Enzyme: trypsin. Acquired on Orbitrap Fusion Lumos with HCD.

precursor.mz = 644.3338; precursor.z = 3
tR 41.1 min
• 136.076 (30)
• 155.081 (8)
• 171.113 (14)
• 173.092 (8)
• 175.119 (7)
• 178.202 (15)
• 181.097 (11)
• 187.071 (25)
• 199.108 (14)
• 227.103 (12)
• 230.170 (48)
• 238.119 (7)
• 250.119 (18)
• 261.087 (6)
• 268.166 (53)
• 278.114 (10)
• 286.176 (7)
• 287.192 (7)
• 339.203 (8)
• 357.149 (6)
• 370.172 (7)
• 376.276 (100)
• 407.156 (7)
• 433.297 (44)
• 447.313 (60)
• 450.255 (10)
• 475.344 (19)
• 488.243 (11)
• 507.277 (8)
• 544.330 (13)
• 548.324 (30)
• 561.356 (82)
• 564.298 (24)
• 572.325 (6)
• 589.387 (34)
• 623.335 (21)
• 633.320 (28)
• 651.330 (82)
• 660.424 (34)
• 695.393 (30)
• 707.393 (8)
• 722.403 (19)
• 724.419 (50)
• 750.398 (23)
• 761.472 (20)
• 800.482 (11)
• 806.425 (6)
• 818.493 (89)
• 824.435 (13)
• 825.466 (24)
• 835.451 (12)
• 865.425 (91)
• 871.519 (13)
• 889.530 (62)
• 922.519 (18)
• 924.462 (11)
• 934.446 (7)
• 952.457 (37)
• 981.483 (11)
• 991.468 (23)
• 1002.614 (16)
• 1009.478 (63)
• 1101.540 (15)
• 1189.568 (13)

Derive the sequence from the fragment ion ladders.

A neutral mass of 1929.980 Da follows from the precursor at m/z 644.3338 with charge 3+.

Reading from the C-terminal end, the y series starts at water plus a proton (19.018):
y1 376.276: +357.258 = K(+229.16)
y2 447.313: +71.037 = A
y3 561.356: +114.043 = N
y4 724.419: +163.063 = Y
y5 825.466: +101.047 = T
y6 922.519: +97.053 = P
End of the y ladder to MH+: 1008.47 = unidentified residues

With a proton (1.007) as the starting point, the b ladder from the N-terminus reads:
b1 287.192: +286.185 = G with the terminal +229.16
b2 450.255: +163.063 = Y
b3 507.277: +57.022 = G
b4 564.298: +57.021 = G
b5 651.330: +87.032 = S
b6 750.398: +99.068 = V
b7 865.425: +115.027 = D
b8 952.457: +87.032 = S
b9 1009.478: +57.021 = G

Peptide matched to the spectrum: [+229.1629]-GYGGSVDSGPTYNAK[+229.1629], computed mass 1929.984 Da.

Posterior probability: 99%
Labelled peaks:
mz,ion
376.276,y1
447.313,y2
561.356,y3
724.419,y4
825.466,y5
922.519,y6
287.192,b1
450.255,b2
507.277,b3
564.298,b4
651.330,b5
750.398,b6
865.425,b7
952.457,b8
1009.478,b9
544.330,y3-NH3
707.393,y4-NH3
633.320,b5-H2O
934.446,b8-H2O
991.468,b9-H2O
1189.568,b11-H2O
623.335,a5
722.403,a6
924.462,a8
981.483,a9
155.081,internal-GP
171.113,internal-PT-CO
181.097,internal-PT-H2O
199.108,internal-PT
250.119,internal-YN-CO
278.114,internal-YN
136.076,Y immonium
230.170,cleaved tag